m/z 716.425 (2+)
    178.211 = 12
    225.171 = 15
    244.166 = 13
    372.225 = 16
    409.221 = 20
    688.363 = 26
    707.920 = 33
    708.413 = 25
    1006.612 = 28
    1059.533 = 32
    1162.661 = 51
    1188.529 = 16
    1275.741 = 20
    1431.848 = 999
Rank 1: RLPGEVLVAAPGPR [60%]
Explained peaks:
    178.211 = 12 = ?
    225.171 = 15 = ?
    244.166 = 13 = ?
    372.225 = 16 = ?
    409.221 = 20 = y4-NH3
    688.363 = 26 = ?
    707.920 = 33 = precursor-NH3^2
    708.413 = 25 = ?
    1006.612 = 28 = b10
    1059.533 = 32 = ?
    1162.661 = 51 = y12
    1188.529 = 16 = ?
    1275.741 = 20 = y13
    1431.848 = 999 = precursor

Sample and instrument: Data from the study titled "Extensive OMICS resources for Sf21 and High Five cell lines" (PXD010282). The study covers Spodoptera frugiperda and Trichoplusia ni. Proteins were subjected to digestion with trypsin. Fragment m/z values are singly charged equivalents where a charge could be assigned, and as recorded otherwise.